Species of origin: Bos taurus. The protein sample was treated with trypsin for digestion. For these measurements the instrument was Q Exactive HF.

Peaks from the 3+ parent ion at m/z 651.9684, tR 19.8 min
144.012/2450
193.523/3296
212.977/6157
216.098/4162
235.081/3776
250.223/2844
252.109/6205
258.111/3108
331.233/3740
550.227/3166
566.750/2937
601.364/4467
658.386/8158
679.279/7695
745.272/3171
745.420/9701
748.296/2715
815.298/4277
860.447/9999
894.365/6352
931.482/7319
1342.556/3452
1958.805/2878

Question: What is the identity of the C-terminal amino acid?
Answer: Lysine, K.

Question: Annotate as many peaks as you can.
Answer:
int. SQ: 216.098
b2-NH3: 235.081
b2: 252.109
y3: 331.233
y7: 601.364
y8: 658.386
b7: 679.279
y9: 745.420
b8-H2O: 748.296
y10: 860.447
b9: 894.365
y11: 931.482

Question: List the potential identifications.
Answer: NHPGGSESQEADSGGGGVALK
Confidence: 0.99

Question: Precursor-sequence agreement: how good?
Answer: The deviation from the calculated m/z of 651.9681 is +0.5 ppm.

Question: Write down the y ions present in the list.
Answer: y3, y7, y8, y9, y10 and y11.

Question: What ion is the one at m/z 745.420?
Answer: The m/z 745.420 peak is y9, meaning the last 9 residues (SGGGGVALK), charge 1+.

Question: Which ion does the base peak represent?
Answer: That's y10 at m/z 860.447, in other words the last 10 residues (DSGGGGVALK), charge 1+.